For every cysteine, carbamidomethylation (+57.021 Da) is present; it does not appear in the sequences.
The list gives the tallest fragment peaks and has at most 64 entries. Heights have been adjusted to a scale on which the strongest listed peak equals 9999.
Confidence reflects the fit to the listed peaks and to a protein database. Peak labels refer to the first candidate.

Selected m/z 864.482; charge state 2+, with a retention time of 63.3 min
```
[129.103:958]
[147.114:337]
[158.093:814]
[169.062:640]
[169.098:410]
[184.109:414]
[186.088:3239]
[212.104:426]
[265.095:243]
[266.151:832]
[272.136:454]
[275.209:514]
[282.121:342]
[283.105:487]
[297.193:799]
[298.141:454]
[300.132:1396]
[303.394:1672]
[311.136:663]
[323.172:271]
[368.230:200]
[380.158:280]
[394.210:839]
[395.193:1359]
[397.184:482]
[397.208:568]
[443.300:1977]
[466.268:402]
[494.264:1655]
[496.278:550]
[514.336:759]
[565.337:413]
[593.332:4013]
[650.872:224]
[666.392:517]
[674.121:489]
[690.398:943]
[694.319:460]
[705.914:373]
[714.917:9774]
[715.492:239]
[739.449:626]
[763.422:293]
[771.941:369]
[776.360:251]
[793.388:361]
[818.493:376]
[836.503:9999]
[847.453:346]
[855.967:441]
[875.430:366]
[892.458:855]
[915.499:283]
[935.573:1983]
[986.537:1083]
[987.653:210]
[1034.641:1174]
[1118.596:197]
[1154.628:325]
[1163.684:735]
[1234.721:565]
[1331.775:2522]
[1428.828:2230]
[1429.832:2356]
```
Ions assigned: 129.103: y(1)-18; 147.114: y(1); 158.093: a(2); 169.062: b(2)-17; 169.098: internal PA; 184.109: internal NP-28; 186.088: b(2); 212.104: internal NP; 266.151: internal PPA; 272.136: a(3); 275.209: y(2); 282.121: b(3)-18; 283.105: b(3)-17; 297.193: internal PAK; 298.141: internal PAE; 300.132: b(3); 323.172: internal PPQ; 368.230: internal APAK; 380.158: b(4)-17; 394.210: internal PPQA; 395.193: internal PPAE; 397.184: b(4); 397.208: internal PAEV; 443.300: y(4); 494.264: internal PPAEV; 496.278: internal PAEVV; 514.336: y(5); 593.332: internal PPAEVV; 666.392: y(13)(2+); 694.319: b(7); 705.914: y(14)-18(2+); 714.917: y(14)(2+); 739.449: y(7); 763.422: y(15)-17(2+); 771.941: y(15)(2+); 776.360: b(8)-17; 793.388: b(8); 836.503: y(8); 855.967: p-17(2+); 875.430: b(9)-17; 892.458: b(9); 935.573: y(9); 1034.641: y(10); 1163.684: y(11); 1234.721: y(12); 1331.775: y(13); 1428.828: y(14); 1429.832: y(14) 13C
ID: NANPPAEVVPPQAPAKK
Estimated confidence: 0.99
Mods: none
Molecular formula: C77H126N22O23
Matched intensity: 88%
Bonds covered: 13 of 16
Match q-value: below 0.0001
Organism: Drosophila melanogaster
Precursor neutral mass: 1726.949 Da
Order not fixed by the main ion series: N1-A2, P11-Q12, P14-A15

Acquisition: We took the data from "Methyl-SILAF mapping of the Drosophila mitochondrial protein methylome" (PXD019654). The sample is from Drosophila melanogaster. For digestion, trypsin was used. Peptide fragmentation: HCD.